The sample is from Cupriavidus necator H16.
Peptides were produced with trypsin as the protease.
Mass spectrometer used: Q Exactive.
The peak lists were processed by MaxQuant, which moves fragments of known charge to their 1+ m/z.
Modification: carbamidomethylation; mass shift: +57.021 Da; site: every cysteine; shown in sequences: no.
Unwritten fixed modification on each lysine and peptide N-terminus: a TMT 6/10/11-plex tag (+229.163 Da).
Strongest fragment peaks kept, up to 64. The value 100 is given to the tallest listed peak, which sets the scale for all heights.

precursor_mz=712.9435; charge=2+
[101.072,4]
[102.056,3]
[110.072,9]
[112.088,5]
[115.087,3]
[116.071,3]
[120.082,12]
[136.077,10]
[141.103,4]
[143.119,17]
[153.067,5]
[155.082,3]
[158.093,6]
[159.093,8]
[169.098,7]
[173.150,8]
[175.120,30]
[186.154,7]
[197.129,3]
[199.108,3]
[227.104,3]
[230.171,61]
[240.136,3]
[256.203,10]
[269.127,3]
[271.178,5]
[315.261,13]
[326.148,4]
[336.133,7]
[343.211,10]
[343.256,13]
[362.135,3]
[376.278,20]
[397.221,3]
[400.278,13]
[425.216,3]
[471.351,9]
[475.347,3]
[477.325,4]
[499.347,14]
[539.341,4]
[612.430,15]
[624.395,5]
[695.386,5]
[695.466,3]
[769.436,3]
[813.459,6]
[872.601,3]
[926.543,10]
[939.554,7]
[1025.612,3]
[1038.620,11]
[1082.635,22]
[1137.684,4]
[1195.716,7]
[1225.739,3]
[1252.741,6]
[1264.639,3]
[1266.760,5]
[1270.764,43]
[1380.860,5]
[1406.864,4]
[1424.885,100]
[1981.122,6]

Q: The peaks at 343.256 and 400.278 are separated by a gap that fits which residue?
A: The residue mass of glycine (G) is 57.021, which matches the gap of 57.022.

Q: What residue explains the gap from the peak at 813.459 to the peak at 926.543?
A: It works out to 113.084, which fits leucine or isoleucine (L/I) (residue mass 113.084).

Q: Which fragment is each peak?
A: 112.088 [immonium R-NH3]; 158.093 [y1-NH3]; 175.120 [y1]; 230.171 [cleaved tag]; 269.127 [PGN internal]; 271.178 [y2-NH3]; 315.261 [a1]; 326.148 [PGNG internal]; 343.256 [b1]; 400.278 [b2]; 425.216 [PGNGV internal]; 471.351 [a3]; 499.347 [b3]; 612.430 [b4]; 695.386 [y7-NH3]; 695.466 [b5-H2O]; 813.459 [y8]; 926.543 [y9]; 1025.612 [y10]; 1038.620 [b9]; 1082.635 [y11]; 1137.684 [b10]; 1424.885 [parent]

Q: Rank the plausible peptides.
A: LGVLTPGNGVLR 99%

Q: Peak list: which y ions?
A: y1, y8, y9, y10 and y11.

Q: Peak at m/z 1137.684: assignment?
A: The annotation at m/z 1137.684 is b10, which stands for the first 10 residues (LGVLTPGNGV), charge 1+.